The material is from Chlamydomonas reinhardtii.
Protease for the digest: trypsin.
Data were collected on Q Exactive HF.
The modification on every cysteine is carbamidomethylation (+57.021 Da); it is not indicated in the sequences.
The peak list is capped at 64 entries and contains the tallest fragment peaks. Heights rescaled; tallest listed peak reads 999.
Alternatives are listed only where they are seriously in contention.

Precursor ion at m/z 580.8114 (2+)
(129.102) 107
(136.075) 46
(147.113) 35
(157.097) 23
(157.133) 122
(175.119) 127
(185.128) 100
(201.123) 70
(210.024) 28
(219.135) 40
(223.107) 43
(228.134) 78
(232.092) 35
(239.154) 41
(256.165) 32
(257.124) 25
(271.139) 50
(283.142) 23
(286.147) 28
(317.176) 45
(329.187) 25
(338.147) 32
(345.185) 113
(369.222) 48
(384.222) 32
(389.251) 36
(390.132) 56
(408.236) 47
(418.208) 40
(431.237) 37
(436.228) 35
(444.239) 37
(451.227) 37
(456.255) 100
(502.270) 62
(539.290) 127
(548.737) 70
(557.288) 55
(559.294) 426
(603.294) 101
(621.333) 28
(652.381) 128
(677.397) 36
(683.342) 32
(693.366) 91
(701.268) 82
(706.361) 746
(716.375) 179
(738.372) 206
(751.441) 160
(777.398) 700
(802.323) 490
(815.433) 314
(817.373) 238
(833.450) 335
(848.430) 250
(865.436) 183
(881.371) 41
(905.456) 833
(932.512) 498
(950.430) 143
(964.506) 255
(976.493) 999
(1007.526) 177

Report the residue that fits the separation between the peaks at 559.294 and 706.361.
The gap is 147.067, which matches phenylalanine (F), residue mass 147.068.

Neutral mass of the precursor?
1159.608 Da [(m/z − 1.00728) × 2].

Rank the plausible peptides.
#1 ALAGAAFGAAGQR, confident, 99%

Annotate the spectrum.
976.493	y11
905.456	y10
706.361	y7
777.398	y8
559.294	y6
848.430	y9
175.119	y1
157.133	a2
185.128	b2
502.270	y5
271.139	int(AGAA)
431.237	y4
384.222	b5
256.165	b3
286.147	y2-NH3
257.124	int(AGQ)

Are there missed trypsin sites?
No missed sites.

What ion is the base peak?
m/z: 976.493 | Ion: y11 | Description: the last 11 residues (AGAAFGAAGQR), charge 1+

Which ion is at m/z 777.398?
Identity of m/z 777.398: y8 - the last 8 residues (AFGAAGQR), charge 1+.